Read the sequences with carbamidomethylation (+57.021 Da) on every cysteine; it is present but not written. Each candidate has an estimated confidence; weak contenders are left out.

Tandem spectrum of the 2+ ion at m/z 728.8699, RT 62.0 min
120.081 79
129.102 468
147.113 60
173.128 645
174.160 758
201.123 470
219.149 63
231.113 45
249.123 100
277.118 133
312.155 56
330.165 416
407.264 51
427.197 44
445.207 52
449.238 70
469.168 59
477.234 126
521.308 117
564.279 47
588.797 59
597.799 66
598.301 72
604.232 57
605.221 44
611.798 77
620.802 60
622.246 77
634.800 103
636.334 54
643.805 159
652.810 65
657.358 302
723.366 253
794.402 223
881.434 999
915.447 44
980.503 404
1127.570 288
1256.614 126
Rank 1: SLEFVSASDNFIK (prob. 99%)
Mods: none
Formula: C66H101N15O22
Precursor error: +0.5 ppm
Intensity explained: 70%
Neutral mass: 1455.725 Da
Residues the ladder does not order: S1-L2, F11-I12
Peak labels: {"imm F": 120.081, "y1-H2O+": 129.102, "y1+": 147.113, "a2+": 173.128, "b2+": 201.123, "int. EF-CO": 249.123, "int. EF": 277.118, "b3-H2O+": 312.155, "b3+": 330.165, "y3+": 407.264, "a4+": 449.238, "b4+": 477.234, "y4+": 521.308, "y5+": 636.334, "y6+": 723.366, "y7+": 794.402, "y8+": 881.434, "y9+": 980.503, "y10+": 1127.570, "y11+": 1256.614}

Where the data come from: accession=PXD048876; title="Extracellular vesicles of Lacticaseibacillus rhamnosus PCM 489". Sample details: organism: Lacticaseibacillus rhamnosus; strain: PCM 489; material: extracellular vesicles; medium: MRS agar. The sample was digested using trypsin. Measured on Q Exactive HF.